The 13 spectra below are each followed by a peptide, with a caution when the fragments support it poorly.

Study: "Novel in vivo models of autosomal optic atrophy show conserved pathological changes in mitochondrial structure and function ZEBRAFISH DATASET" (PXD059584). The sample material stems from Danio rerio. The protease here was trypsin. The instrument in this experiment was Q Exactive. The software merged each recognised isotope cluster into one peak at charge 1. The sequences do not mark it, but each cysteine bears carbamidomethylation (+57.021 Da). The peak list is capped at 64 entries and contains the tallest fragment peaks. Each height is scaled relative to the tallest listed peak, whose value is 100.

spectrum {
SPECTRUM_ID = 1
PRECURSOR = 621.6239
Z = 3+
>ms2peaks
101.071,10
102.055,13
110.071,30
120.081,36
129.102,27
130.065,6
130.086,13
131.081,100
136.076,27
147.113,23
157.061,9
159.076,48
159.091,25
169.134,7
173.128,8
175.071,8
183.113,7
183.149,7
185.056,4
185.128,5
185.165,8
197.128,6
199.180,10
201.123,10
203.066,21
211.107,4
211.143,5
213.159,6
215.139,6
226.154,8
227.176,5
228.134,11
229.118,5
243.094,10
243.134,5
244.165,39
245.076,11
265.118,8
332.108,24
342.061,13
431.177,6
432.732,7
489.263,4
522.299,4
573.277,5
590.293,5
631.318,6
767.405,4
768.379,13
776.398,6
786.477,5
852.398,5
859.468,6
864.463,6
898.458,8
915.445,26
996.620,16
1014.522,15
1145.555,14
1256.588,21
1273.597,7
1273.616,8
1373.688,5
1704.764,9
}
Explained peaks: 147.113 -> y1, 244.165 -> y2, 631.318 -> y5, 768.379 -> y6, 915.445 -> y7, 1014.522 -> y8, 1145.555 -> y9, 573.277 -> y9 2+, 1273.616 -> y10, 852.398 -> y14 2+, 159.076 -> b2, 129.102 -> y1-H2O, 130.086 -> y1-NH3, 226.154 -> y2-H2O, 1256.588 -> y10-NH3, 131.081 -> a2, 175.071 -> internal-SD-CO, 185.056 -> internal-SD-H2O, 201.123 -> internal-EV-CO, 203.066 -> internal-SD, 211.107 -> internal-EV-H2O, 228.134 -> internal-VQ, 229.118 -> internal-EV, 245.076 -> internal-DE, 332.108 -> internal-SDE, 431.177 -> internal-SDEV, 101.071 -> immonium Q, 102.055 -> immonium E, 110.071 -> immonium H, 120.081 -> immonium F, 159.091 -> immonium W
Putative peptide: SASDEVQMVFHNSWPK at M+1
Confidence: 99%
Modified residues: none

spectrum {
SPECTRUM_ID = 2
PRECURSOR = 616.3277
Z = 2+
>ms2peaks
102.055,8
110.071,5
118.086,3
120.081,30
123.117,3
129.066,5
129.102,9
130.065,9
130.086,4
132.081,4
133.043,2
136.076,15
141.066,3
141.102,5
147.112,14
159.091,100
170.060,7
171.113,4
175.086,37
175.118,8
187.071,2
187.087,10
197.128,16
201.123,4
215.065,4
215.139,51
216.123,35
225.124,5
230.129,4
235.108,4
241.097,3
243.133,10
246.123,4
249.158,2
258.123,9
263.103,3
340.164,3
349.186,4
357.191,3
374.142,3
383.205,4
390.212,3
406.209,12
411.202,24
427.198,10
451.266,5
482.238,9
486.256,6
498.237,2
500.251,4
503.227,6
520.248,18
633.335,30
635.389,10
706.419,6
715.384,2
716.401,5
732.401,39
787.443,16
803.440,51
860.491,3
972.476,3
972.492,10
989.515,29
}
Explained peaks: 147.112 -> y1, 349.186 -> y2, 406.209 -> y3, 520.248 -> y4, 633.335 -> y5, 732.401 -> y6, 803.440 -> y7, 989.515 -> y8, 243.133 -> b2, 500.251 -> b4, 129.102 -> y1-H2O, 130.086 -> y1-NH3, 503.227 -> y4-NH3, 972.492 -> y8-NH3, 225.124 -> b2-H2O, 411.202 -> b3-H2O, 482.238 -> b4-H2O, 102.055 -> a1, 215.139 -> a2, 171.113 -> internal-AV, 230.129 -> internal-WA-CO, 258.123 -> internal-WA, 357.191 -> internal-WAV, 374.142 -> internal-NGW(+15.99), 159.091 -> immonium W
Putative peptide: ELWAVLNGW(+15.99)K
Confidence: 90%
Modified residues: oxidation on W9

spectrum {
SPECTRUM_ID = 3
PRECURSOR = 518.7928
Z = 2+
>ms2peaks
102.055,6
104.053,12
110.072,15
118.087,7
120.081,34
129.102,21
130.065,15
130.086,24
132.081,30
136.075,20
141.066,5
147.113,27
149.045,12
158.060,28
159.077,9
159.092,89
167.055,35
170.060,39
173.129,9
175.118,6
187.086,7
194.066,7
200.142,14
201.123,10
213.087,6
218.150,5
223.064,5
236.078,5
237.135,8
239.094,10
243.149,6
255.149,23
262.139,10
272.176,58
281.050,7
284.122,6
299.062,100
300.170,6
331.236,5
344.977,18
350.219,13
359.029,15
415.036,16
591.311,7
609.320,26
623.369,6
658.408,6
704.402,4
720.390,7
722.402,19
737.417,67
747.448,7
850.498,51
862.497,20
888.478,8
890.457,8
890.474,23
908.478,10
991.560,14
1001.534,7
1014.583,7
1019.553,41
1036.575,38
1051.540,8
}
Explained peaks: 147.113 -> y1, 284.122 -> y2, 623.369 -> y5, 737.417 -> y6, 850.498 -> y7, 300.170 -> b2, 890.474 -> b7, 129.102 -> y1-H2O, 130.086 -> y1-NH3, 720.390 -> y6-NH3, 272.176 -> a2, 1036.575 -> precursor, 159.092 -> immonium W
Putative peptide: WINLIIDK and a sodium ion in place of a proton (+21.982 Da), position not fixed by the fragments
Confidence: 90%

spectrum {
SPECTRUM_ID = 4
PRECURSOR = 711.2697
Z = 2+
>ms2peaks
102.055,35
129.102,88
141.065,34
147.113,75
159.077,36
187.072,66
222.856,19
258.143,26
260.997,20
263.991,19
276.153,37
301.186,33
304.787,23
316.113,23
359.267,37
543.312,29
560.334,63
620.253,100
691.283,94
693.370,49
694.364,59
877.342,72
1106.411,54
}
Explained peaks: 147.113 -> y1, 276.153 -> y2, 620.253 -> y6, 691.283 -> y7, 877.342 -> y9, 1106.411 -> y11, 187.072 -> b2, 316.113 -> b3, 129.102 -> y1-H2O, 258.143 -> y2-H2O, 159.077 -> a2, 102.055 -> immonium E
Putative peptide: ADENN(+0.98)GEAGGDDEK
Confidence: 70%
Lower-ranked matches: ADEN(+0.98)NGEAGGDDEK (20%)

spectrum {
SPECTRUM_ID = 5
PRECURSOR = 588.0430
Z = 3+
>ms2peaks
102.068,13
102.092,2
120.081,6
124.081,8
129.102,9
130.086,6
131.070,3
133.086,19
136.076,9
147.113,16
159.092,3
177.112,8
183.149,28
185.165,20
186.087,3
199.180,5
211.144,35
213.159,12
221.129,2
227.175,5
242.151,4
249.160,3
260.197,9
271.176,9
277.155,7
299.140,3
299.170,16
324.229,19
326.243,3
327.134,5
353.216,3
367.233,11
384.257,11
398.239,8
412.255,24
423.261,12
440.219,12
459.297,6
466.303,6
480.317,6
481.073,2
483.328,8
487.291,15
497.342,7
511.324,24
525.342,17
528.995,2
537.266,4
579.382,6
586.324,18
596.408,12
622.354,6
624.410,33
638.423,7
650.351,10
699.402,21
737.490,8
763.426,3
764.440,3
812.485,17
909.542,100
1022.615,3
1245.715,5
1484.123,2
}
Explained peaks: 147.113 -> y1, 260.197 -> y2, 423.261 -> y3, 586.324 -> y4, 699.402 -> y5, 812.485 -> y6, 909.542 -> y7, 1022.615 -> y8, 213.159 -> b2, 326.243 -> b3, 511.324 -> b6, 624.410 -> b7, 737.490 -> b8, 129.102 -> y1-H2O, 130.086 -> y1-NH3, 398.239 -> y6-NH3 2+, 185.165 -> a2, 483.328 -> a6, 596.408 -> a7, 183.149 -> internal-IP-CO, 186.087 -> internal-GGA, 199.180 -> internal-LL-CO, 211.144 -> internal-IP, 227.175 -> internal-LL, 242.151 -> internal-GAL, 249.160 -> internal-IY-CO, 277.155 -> internal-IY, 299.140 -> internal-YY-CO, 299.170 -> internal-LGGA, 324.229 -> internal-LIP, 327.134 -> internal-YY, 440.219 -> internal-IYY, 487.291 -> internal-PLIY, 650.351 -> internal-PLIYY, 136.076 -> immonium Y
Putative peptide: VLLGGALLIPLIYYIK at M+3
Confidence: 99%
Modified residues: none

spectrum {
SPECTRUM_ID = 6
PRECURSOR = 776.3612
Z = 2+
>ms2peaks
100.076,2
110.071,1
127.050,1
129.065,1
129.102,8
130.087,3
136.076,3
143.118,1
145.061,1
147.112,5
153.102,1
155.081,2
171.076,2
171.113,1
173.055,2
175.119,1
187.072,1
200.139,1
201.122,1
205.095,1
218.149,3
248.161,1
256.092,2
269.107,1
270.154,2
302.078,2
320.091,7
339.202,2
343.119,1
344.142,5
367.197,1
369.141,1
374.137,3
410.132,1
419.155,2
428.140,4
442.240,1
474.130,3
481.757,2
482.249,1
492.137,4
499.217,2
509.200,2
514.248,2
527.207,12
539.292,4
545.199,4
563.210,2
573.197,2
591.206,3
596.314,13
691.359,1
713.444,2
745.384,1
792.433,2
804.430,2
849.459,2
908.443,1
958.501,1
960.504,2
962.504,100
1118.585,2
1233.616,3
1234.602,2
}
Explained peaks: 175.119 -> y1, 442.240 -> y4, 539.292 -> y5, 596.314 -> y6, 792.433 -> y8, 849.459 -> y9, 962.504 -> y10, 481.757 -> y10 2+, 1118.585 -> y12, 173.055 -> b2, 320.091 -> b3, 256.092 -> b3-CH4SO, 302.078 -> b3-H2O, 474.130 -> b5-NH3, 573.197 -> b6-NH3, 145.061 -> a2, 155.081 -> internal-GP, 171.076 -> internal-P(+15.99)G, 367.197 -> internal-VP(+15.99)GP
Putative peptide: DGM(+15.99)NGVP(+15.99)GPVGPP(+15.99)GPR
Confidence: 70%

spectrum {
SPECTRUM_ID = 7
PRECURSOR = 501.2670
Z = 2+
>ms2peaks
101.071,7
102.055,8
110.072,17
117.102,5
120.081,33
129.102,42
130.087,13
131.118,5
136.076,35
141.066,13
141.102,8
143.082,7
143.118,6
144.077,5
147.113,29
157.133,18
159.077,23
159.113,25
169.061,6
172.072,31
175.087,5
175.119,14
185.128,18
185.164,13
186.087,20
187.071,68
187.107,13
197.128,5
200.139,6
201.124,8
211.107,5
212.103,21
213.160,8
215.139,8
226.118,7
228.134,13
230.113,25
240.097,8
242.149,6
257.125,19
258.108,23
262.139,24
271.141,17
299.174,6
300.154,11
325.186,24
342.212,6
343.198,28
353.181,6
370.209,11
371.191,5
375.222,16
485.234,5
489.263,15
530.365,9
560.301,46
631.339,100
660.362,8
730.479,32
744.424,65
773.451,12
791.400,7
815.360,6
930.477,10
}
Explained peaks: 147.113 -> y1, 262.139 -> y2, 375.222 -> y3, 489.263 -> y4, 560.301 -> y5, 631.339 -> y6, 744.424 -> y7, 930.477 -> y9, 187.071 -> b2, 258.108 -> b3, 371.191 -> b4, 129.102 -> y1-H2O, 130.087 -> y1-NH3, 169.061 -> b2-H2O, 240.097 -> b3-H2O, 353.181 -> b4-H2O, 159.077 -> a2, 230.113 -> a3, 343.198 -> a4, 143.082 -> internal-AA, 157.133 -> internal-AL-CO, 185.128 -> internal-AL, 186.087 -> internal-AN, 200.139 -> internal-NL-CO, 228.134 -> internal-NL, 257.125 -> internal-AAN, 300.154 -> internal-N(+0.98)AL, 370.209 -> internal-LAAN
Putative peptide: AN(+0.98)ALAANLDK
Confidence: 98%
Modified residues: deamidation on N2

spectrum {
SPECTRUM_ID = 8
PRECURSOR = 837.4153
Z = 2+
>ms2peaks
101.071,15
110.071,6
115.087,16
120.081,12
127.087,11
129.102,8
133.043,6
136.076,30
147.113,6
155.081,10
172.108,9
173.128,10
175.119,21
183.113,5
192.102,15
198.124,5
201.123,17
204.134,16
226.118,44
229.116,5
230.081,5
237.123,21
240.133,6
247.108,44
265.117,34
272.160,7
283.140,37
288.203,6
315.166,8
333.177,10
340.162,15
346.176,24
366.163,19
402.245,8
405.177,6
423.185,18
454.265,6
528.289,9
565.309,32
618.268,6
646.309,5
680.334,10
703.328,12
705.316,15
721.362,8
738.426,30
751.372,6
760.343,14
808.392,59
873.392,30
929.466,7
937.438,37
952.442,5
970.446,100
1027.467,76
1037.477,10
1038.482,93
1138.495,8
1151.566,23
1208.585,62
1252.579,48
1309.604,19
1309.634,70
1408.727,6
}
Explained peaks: 175.119 -> y1, 288.203 -> y2, 402.245 -> y3, 565.309 -> y4, 680.334 -> y5, 751.372 -> y6, 808.392 -> y7, 937.438 -> y8, 1038.482 -> y9, 1151.566 -> y10, 1208.585 -> y11, 1309.634 -> y12, 265.117 -> b2, 247.108 -> b2-H2O, 346.176 -> b3-H2O, 237.123 -> a2, 173.128 -> internal-TV-CO, 183.113 -> internal-TV-H2O, 201.123 -> internal-TV, 272.160 -> internal-TGL, 136.076 -> immonium Y
Putative peptide: YTVTGLTEGADYNLR at M+1
Confidence: 99%
Modified residues: none

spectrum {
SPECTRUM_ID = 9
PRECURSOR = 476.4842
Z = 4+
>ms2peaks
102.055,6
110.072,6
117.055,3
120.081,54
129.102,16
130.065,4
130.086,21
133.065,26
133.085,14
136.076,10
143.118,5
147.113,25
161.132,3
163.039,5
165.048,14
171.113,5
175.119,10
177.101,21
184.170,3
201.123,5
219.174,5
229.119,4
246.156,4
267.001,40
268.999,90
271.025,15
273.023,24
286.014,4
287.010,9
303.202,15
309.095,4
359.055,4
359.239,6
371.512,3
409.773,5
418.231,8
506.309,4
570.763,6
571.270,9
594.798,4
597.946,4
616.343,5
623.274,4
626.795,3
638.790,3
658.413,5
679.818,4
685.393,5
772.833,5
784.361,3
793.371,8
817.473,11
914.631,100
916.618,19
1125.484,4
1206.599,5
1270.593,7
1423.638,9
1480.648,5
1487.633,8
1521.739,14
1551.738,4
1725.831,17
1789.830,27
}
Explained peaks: 147.113 -> y1, 303.202 -> y3, 418.231 -> y4, 1270.593 -> y11, 793.371 -> y14 2+, 1789.830 -> y16, 171.113 -> b2, 129.102 -> y1-H2O, 130.086 -> y1-NH3, 1206.599 -> y11-CH4SO, 626.795 -> y11-H2O 2+, 1521.739 -> y14-CH4SO, 784.361 -> y14-H2O 2+, 1725.831 -> y16-CH4SO, 143.118 -> a2, 102.055 -> immonium E, 120.081 -> immonium F
Putative peptide: LGFSEVELVQM(+15.99)VVDGVK, carrying a calcium ion in place of two protons (+37.947 Da) at an undetermined site
Confidence: 40%

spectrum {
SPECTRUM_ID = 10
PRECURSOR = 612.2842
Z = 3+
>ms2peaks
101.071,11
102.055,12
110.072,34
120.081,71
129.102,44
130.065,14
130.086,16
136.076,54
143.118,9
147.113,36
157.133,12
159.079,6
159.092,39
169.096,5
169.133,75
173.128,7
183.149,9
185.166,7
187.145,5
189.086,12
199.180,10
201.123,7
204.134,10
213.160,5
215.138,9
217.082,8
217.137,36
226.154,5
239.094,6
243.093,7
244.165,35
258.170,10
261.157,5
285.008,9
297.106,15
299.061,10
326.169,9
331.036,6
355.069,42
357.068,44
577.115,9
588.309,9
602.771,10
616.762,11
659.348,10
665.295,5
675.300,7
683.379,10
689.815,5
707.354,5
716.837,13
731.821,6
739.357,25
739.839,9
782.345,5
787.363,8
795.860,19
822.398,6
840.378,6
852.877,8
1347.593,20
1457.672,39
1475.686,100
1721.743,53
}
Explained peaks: 147.113 -> y1, 244.165 -> y2, 588.309 -> y5, 659.348 -> y6, 689.815 -> y11 2+, 1475.686 -> y12, 795.860 -> y13 2+, 1721.743 -> y14, 683.379 -> b6, 129.102 -> y1-H2O, 130.086 -> y1-NH3, 226.154 -> y2-H2O, 1457.672 -> y12-H2O, 852.877 -> y14-NH3 2+, 217.137 -> a2, 326.169 -> internal-DPL, 136.076 -> immonium Y, 159.092 -> immonium W
Putative peptide: LMDPLLYEYAGTWPK and a calcium ion in place of two protons (+37.947 Da), position not fixed by the fragments
Confidence: 90%

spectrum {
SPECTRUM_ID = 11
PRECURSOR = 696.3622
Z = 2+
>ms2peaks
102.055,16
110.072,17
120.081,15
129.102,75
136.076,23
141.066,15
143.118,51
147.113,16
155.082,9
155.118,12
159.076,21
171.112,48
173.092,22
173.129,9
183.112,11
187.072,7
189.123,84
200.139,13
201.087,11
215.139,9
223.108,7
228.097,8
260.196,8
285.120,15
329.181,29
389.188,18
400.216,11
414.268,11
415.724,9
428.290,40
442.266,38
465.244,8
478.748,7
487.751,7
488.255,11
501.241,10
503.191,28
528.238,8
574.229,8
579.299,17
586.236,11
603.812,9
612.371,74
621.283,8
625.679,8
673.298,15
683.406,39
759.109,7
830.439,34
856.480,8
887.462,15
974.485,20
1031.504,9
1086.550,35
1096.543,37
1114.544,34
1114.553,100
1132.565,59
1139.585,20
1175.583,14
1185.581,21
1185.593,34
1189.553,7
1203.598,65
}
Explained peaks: 189.123 -> y2, 200.139 -> b2, 329.181 -> b3, 442.266 -> b4, 612.371 -> b6, 683.406 -> b7, 830.439 -> b8, 415.724 -> b8 2+, 887.462 -> b9, 974.485 -> b10, 487.751 -> b10 2+, 1031.504 -> b11, 1132.565 -> b12, 1203.598 -> b13, 171.112 -> y2-H2O, 400.216 -> y5-H2O, 183.112 -> b2-NH3, 478.748 -> b10-H2O 2+, 1114.553 -> b12-H2O, 1185.593 -> b13-H2O, 414.268 -> a4, 141.066 -> internal-GT-H2O, 155.082 -> internal-TA-H2O, 159.076 -> internal-GT, 173.092 -> internal-TA, 201.087 -> internal-AE, 102.055 -> immonium E
Putative peptide: KAEIGIAM(+15.99)GSGTAVA
Confidence: 99%
Modified residues: oxidation on M8; Peptide ends: one end was not made by the enzyme

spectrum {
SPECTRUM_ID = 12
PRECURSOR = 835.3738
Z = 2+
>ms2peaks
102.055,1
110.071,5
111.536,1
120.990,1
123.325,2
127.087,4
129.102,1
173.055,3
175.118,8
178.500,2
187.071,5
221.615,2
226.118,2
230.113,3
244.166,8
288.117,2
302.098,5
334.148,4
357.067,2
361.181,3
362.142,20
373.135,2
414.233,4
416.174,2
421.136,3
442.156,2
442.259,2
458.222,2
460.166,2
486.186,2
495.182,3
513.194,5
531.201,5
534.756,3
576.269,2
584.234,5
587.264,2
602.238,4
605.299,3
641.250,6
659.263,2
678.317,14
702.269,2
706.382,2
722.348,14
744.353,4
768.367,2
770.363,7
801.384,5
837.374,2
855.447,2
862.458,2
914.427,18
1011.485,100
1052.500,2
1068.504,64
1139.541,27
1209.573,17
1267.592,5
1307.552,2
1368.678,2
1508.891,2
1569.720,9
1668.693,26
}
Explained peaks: 175.118 -> y1, 361.181 -> y3, 576.269 -> y6, 744.353 -> y8, 801.384 -> y9, 914.427 -> y10, 1011.485 -> y11, 1068.504 -> y12, 534.756 -> y12 2+, 1139.541 -> y13, 1267.592 -> y15, 173.055 -> b2, 302.098 -> b3, 460.166 -> b5, 531.201 -> b6, 602.238 -> b7, 659.263 -> b8, 442.156 -> b5-H2O, 513.194 -> b6-H2O, 584.234 -> b7-H2O, 641.250 -> b8-H2O, 187.071 -> internal-GE, 226.118 -> internal-AGP, 230.113 -> internal-TGA, 288.117 -> internal-GET, 102.055 -> immonium E
Putative peptide: DGETGAAGPP(+15.99)GPAGSAGER
Confidence: 75%

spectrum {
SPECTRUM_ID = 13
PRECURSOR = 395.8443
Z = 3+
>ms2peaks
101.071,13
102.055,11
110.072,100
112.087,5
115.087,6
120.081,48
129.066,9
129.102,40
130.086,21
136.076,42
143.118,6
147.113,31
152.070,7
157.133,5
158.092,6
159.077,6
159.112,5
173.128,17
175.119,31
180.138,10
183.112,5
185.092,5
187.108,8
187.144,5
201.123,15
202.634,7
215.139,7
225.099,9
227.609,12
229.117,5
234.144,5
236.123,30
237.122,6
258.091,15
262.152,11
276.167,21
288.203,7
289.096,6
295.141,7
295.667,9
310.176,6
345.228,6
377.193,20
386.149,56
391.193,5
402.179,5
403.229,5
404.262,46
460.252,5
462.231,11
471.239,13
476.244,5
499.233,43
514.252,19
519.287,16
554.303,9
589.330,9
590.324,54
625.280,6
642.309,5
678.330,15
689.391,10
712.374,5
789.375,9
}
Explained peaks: 175.119 -> y1, 377.193 -> y2, 514.252 -> y3, 642.309 -> y4, 789.375 -> y5, 225.099 -> b2, 158.092 -> y1-NH3, 625.280 -> y4-NH3, 101.071 -> immonium Q, 110.072 -> immonium H, 112.087 -> immonium R-NH3, 120.081 -> immonium F
Putative peptide: HSGDFQHW(+15.99)R
Confidence: 75%